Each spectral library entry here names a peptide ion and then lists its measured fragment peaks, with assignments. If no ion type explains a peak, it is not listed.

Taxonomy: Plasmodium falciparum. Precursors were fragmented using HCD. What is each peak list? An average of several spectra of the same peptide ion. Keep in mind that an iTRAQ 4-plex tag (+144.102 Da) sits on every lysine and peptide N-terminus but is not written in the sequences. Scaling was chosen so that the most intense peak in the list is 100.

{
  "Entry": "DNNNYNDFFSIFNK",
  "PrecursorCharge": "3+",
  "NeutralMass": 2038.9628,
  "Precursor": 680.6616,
  "productMz": [136.08, 145.11, 173.13, 201.12, 217.10, 230.08, 235.11, 260.14, 291.22, 374.18, 388.23, 405.26, 460.23, 488.23, 535.30, 552.33, 574.27, 585.24, 602.27, 665.42, 737.34, 752.45, 765.33, 862.35, 879.38, 899.52, 977.38, 994.41],
  "ab": [65, 33, 26, 9, 11, 17, 20, 16, 100, 16, 26, 80, 9, 45, 9, 94, 12, 17, 85, 15, 14, 27, 28, 8, 11, 8, 23, 46],
  "annotation": ["Imm-Y", "tag ion", "int. SI-CO", "int. SI", "int. FS-H2O", "int. ND", "int. FS", "b1", "y1", "b2", "y2-NH3", "y2", "a3", "b3", "y3-NH3", "y3", "a4", "b4-NH3", "b4", "y4", "a5", "y5", "b5", "b6-NH3", "b6", "y6", "b7-NH3", "b7"]
}
Match confidence: 0.99

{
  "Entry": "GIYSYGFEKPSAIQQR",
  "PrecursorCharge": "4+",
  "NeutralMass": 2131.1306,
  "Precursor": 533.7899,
  "productMz": [136.08, 145.11, 158.09, 175.12, 177.10, 202.13, 205.10, 287.22, 303.18, 315.22, 400.23, 402.25, 414.21, 431.24, 450.29, 478.28, 536.33, 537.32, 544.32, 547.30, 565.31, 591.84, 600.85, 606.34, 615.36, 667.36, 674.38, 702.39, 702.89, 710.37, 785.40, 799.45],
  "ab": [100, 24, 4, 17, 12, 15, 4, 14, 5, 25, 5, 16, 4, 17, 10, 20, 20, 6, 7, 38, 24, 9, 10, 10, 6, 4, 10, 10, 32, 4, 9, 31],
  "annotation": ["Imm-Y", "tag ion", "y1-NH3", "y1", "int. GF-CO", "b1", "int. GF", "a2", "y2", "b2", "y7++", "int. EK", "y3-NH3", "y3", "a3", "b3", "y8++", "a4", "y4", "b4-H2O", "b4", "y9-H2O++", "y9++", "int. GFEK", "y5", "b9++", "y10++", "y6", "y11++", "b5-H2O", "b6", "y7"]
}
Match confidence: 0.99

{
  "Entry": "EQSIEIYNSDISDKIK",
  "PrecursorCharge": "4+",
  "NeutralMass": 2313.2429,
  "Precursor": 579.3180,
  "productMz": [136.08, 145.11, 202.08, 274.15, 278.11, 291.21, 338.75, 402.21, 404.30, 439.78, 471.23, 489.24, 496.32, 553.84, 574.33, 584.32, 588.35, 597.35, 602.33, 645.86, 654.37, 676.50, 727.39, 731.37, 735.90, 844.45, 878.56],
  "ab": [98, 11, 10, 8, 10, 49, 33, 12, 16, 26, 27, 38, 40, 16, 11, 25, 10, 35, 23, 19, 37, 15, 11, 100, 19, 23, 18],
  "annotation": ["Imm-Y", "tag ion", "int. NS", "b1", "int. YN", "y1", "y3++", "b2", "y2", "y5++", "b3-H2O", "b3", "y6++", "y7++", "a4", "b4-H2O", "y8-H2O++", "y8++", "b4", "y9-NH3++", "y9++", "y3", "y10-NH3++", "b5", "y10++", "b6", "y5"]
}
Match confidence: 0.99